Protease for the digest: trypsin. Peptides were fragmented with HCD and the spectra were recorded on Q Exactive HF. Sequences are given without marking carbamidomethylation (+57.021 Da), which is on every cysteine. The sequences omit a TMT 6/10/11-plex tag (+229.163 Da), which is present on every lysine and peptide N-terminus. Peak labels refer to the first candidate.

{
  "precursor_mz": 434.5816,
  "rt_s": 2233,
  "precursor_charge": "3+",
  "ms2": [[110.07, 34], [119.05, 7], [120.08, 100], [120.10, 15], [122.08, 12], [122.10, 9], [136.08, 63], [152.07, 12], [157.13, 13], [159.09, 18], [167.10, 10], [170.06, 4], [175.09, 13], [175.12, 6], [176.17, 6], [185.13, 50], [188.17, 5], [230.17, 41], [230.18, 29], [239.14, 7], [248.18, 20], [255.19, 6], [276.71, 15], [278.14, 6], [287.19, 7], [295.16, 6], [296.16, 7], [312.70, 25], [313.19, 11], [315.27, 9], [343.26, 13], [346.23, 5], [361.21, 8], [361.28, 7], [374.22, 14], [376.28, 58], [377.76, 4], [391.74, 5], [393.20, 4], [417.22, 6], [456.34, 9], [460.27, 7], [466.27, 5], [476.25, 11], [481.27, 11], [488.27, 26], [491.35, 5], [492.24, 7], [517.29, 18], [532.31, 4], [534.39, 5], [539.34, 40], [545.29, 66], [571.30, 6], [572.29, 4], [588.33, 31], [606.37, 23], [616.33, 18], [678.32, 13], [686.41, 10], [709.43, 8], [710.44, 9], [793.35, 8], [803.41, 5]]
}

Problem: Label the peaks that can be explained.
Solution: 120.08: immonium F; 545.29: b(4)+; 136.08: immonium Y; 376.28: y(1)+; 230.17: tag ion; 539.34: y(2)+; 588.33: a(5)+; 488.27: b(3)+; 517.29: a(4)+; 616.33: b(5)+; 374.22: b(2)+; 686.41: y(3)+; 460.27: a(3)+; 287.19: b(1)+; 346.23: a(2)+

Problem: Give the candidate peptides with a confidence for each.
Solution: GSNGAFYK (confidence 0.99)

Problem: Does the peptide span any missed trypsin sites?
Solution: No.

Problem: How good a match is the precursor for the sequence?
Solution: m/z calculated: 434.5800. Resulting error: +3.7 ppm.

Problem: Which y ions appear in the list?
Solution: y1, y2 and y3.